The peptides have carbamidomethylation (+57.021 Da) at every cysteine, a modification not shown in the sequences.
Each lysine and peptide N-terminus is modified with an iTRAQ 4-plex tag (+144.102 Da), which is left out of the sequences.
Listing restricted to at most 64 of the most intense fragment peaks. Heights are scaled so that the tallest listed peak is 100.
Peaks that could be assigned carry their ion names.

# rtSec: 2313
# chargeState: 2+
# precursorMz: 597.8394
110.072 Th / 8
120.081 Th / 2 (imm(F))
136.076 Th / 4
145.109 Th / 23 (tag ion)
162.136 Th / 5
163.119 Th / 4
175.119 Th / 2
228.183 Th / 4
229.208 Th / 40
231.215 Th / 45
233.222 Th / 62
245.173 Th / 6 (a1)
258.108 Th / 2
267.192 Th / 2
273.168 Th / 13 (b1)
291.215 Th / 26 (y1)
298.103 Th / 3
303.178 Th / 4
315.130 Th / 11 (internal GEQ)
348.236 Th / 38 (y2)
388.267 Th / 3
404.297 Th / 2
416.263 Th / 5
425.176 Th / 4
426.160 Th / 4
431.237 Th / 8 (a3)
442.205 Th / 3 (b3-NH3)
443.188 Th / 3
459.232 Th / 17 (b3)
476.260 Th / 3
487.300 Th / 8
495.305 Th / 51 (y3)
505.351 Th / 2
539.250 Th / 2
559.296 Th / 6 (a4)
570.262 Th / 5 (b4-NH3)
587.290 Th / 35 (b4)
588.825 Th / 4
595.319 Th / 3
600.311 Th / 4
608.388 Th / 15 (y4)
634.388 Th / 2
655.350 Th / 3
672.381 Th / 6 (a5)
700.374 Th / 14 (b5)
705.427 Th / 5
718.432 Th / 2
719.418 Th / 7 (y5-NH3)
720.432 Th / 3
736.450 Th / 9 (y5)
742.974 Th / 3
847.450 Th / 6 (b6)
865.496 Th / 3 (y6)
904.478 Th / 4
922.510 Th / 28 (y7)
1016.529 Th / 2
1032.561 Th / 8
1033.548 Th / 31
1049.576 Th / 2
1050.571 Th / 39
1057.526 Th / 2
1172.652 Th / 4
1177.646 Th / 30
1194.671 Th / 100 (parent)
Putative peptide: QGEQIFGK - 99%
PTMs: only the fixed ones; Formula: C48[13C]6H87N13[15N]2O15; Calculated mass: 1193.6648 Da; Precursor mass error: -0.5 ppm; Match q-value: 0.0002; Precursor neutral mass: 1193.664 Da; Residues whose order the peaks leave open: none

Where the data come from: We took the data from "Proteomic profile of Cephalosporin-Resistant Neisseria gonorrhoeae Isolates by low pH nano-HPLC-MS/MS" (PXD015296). The biological material was derived from Neisseria gonorrhoeae. Experimental condition: material: cells; medium: GC agar; time: 20 h growth; extract: whole-cell lysate, tryptic peptides; itraq channels: reference strain ATCC 49226 (114) and three cephalosporin-resistant clinical isolates (115, 116, 117). Digestion: trypsin. Data were collected on Q Exactive.